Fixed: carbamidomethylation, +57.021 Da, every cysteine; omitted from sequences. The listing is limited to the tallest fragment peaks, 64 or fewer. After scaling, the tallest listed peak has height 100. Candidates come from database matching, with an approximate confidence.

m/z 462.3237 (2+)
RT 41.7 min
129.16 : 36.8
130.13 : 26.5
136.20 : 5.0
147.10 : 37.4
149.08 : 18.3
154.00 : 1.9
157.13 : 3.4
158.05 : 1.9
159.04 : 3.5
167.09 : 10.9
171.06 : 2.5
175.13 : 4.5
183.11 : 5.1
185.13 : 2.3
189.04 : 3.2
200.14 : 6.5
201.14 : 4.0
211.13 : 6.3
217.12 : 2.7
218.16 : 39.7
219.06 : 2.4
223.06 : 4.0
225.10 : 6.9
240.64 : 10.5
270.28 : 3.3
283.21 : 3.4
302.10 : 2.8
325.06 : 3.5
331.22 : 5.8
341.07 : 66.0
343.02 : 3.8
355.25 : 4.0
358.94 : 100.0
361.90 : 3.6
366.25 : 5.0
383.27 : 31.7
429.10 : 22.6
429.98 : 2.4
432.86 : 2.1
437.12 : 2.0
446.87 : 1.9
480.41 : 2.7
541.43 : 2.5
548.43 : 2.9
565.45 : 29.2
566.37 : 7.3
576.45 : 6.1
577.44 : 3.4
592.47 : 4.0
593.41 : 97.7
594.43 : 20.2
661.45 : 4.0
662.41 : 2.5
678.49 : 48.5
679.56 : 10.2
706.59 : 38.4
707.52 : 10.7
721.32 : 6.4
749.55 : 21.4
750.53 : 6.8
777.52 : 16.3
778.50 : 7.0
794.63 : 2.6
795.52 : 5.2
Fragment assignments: 129.16 is a1; 147.10 is y1; 200.14 is y2-H2O; 218.16 is y2; 240.64 is b4^2+; 270.28 is b2; 331.22 is y3; 355.25 is a3; 366.25 is b3-NH3; 383.27 is b3; 480.41 is b4; 541.43 is y5; 565.45 is a5; 576.45 is b5-NH3; 593.41 is b5; 594.43 is b5 13C; 706.59 is b6; 707.52 is b6 13C; 749.55 is a7 or y7-H2O; 777.52 is b7; 778.50 is b7 13C
Possible identities: {"RLLPLIAK": 0.99}
Mods: none; Elemental formula: C44H82N12O9; Monoisotopic mass: 922.6328 Da; Error: +0.1 ppm; Explained intensity: 50%; Bonds covered: 6 of 7; Species: Mycolicibacterium smegmatis

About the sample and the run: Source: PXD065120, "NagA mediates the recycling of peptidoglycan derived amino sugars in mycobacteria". Sampled organism(s): Mycolicibacterium smegmatis. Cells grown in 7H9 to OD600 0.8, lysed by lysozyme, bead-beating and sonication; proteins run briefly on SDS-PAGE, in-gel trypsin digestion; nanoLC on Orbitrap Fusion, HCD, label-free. Sample details: material: whole cells; medium: Middlebrook 7H9; time: mid-exponential phase (OD600 0.8); genotype: nagA deletion mutant. Protease for the digest: trypsin. Mass spectrometer: Orbitrap Fusion. Fragment m/z values are accurate only to about 0.5.